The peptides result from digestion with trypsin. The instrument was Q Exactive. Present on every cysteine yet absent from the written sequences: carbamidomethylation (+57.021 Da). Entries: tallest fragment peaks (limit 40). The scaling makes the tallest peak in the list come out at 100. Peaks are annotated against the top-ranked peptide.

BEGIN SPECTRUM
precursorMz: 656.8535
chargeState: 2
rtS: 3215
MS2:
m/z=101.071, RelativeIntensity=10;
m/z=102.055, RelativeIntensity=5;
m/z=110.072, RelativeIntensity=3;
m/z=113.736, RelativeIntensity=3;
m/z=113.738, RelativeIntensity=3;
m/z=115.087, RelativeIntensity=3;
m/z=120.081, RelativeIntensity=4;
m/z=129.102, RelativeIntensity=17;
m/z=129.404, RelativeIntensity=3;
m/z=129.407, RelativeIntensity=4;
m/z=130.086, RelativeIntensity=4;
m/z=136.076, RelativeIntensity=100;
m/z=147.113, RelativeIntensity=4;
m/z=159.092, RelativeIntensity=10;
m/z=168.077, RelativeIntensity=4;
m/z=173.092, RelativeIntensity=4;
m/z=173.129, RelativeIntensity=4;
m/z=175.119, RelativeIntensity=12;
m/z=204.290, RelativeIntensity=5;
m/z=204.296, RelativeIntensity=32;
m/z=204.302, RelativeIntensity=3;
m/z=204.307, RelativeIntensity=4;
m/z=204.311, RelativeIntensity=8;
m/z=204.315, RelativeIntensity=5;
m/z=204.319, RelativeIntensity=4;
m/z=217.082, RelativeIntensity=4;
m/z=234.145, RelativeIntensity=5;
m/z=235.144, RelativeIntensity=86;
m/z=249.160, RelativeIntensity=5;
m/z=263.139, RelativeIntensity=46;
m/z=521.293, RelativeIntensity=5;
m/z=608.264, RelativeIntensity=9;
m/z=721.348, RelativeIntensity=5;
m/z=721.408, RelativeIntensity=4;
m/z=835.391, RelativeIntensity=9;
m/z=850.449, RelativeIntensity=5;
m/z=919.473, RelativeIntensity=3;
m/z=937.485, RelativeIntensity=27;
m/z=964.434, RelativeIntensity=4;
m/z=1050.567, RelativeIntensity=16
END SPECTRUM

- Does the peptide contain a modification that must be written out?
  Nope.

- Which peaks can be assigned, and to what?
  147.113 = y1 | 234.145 = y2 | 521.293 = y5 | 721.408 = y7 | 850.449 = y8 | 937.485 = y9 | 1050.567 = y10 | 263.139 = b2 | 129.102 = y1-H2O | 130.086 = y1-NH3 | 919.473 = y9-H2O | 235.144 = a2 | 217.082 = internal SE | 102.055 = imm. E | 136.076 = imm. Y

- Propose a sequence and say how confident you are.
  #1 VYLSETVTSVSK (very high, 99%)

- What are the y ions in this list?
  y1, y2, y5, y7, y8, y9 and y10.

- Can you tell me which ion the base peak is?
  The peak at m/z 136.076 is imm. Y: the immonium ion of tyrosine.

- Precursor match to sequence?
  Error in ppm: +0.2 (calculated m/z 656.8534).

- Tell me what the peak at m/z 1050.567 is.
  mz=1050.567; ion=y10; description=the last 10 residues (LSETVTSVSK), charge 1+